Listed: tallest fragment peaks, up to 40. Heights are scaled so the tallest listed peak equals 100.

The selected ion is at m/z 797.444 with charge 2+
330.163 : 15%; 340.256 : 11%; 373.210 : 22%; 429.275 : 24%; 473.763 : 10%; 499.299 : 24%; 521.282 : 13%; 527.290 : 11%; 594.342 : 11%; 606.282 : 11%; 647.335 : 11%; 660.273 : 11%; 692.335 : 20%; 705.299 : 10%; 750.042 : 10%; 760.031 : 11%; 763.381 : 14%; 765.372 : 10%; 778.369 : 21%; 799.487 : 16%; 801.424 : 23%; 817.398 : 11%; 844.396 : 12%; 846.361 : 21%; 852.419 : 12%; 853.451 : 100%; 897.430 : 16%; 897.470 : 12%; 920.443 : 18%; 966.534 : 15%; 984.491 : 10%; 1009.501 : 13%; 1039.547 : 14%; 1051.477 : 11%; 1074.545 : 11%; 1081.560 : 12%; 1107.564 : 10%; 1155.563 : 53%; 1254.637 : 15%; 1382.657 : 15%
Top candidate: ILLVGNSGSGTSTIFK, probability 90%
Modifications: none; Molecular formula: C71H120N18O23; Bonds covered: 4 of 15; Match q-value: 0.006; Stretches of unproven order: G5-N6, G8-K16
Interpreted peaks: {"b3": 340.256, "y9": 897.470, "y10": 984.491, "y12": 1155.563, "y13": 1254.637}

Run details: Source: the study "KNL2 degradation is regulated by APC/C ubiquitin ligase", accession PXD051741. Species: Arabidopsis thaliana. Recorded for this sample: extract: IgG bead affinity purification, in-gel tryptic digest. Enzymatic digestion was performed using trypsin. These spectra were measured on maXis.